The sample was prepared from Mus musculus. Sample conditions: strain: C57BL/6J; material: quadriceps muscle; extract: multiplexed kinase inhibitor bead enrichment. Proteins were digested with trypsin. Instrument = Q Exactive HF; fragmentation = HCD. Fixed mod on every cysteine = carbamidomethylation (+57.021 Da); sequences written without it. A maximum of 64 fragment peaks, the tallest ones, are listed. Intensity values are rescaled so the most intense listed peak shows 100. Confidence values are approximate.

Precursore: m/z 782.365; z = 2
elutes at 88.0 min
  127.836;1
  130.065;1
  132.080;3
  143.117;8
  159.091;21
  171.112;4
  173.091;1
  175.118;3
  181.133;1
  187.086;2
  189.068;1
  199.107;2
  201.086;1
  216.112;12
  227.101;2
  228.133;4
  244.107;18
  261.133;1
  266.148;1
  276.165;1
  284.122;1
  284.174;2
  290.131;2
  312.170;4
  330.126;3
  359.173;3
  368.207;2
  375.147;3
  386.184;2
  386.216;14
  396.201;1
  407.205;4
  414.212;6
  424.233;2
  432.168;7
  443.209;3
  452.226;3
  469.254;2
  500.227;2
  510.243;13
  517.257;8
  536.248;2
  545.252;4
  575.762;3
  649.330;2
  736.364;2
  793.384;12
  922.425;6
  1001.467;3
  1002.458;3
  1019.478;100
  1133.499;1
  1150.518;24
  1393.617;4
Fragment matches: y1 +R at 175.118 | y2 +T at 276.165 | y3 +M at 407.205 | y4 +E at 536.248 | y5 +I at 649.330 | y6 +S at 736.364 | y7 +G at 793.384 | y8 +E at 922.425 | y9 +P at 1019.478 | y9^2 at 510.243 | y10 +M at 1150.518 | y10^2 at 575.762 | y12 +GW at 1393.617 | b2 +GI at 171.112 | b3 +G at 228.133 | b4 +W at 414.212 | b5 +M at 545.252 | y9-18 at 1001.467 | y9-17 at 1002.458 | y10-17 at 1133.499 | b4-18 at 396.201 | a2 at 143.117 | a4 at 386.216 | a5 at 517.257 | int. PE-28 at 199.107 | int. GW-28 at 216.112 | int. PE at 227.101 | int. GW at 244.107 | int. PEG at 284.122 | int. GWM at 375.147 | imm W at 159.091
Plausible peptides:
1. GIGWMPEGSIEMTR, very high
Mods: none; Theoretical neutral mass: 1562.7221 Da; Taxon: Mus musculus; Observed mass: 1562.715 Da; Order not shown by the fragments: G1-I2